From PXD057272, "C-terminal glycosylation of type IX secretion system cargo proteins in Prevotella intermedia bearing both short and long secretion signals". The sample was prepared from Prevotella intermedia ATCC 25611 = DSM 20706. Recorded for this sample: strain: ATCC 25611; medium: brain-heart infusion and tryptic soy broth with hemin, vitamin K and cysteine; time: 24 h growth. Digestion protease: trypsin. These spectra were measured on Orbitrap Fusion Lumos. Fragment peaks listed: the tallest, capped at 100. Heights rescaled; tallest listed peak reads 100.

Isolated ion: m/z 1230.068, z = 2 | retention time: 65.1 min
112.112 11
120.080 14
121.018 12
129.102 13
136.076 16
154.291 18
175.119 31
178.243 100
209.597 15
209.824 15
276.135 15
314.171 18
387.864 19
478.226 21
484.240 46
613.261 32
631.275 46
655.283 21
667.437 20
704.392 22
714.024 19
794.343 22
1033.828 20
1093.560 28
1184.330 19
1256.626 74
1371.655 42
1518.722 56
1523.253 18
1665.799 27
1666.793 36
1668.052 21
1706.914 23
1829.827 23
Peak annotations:
- 1256.626: y11
- 1518.722: y13
- 484.240: b5
- 631.275: b6
- 1371.655: y12
- 1666.793: y14 13C
- 613.261: b6-18
- 175.119: y1
- 1093.560: y10
- 1665.799: y14
- 794.343: b7
- 704.392: y6
- 478.226: y4
- 136.076: imm. Y
- 120.080: imm. F
- 112.112: a1
Suggested sequence: (+26.02)-LTADGM(+15.99)YFFDYGNAFLLESSR (0.90)
Explained intensity: 56% | From protein: Urocanate hydratase (hutU, A0A2G9IFT7) | Organism: Prevotella intermedia | Residues whose order the peaks leave open: L1-G5, G12-F15, E18-S20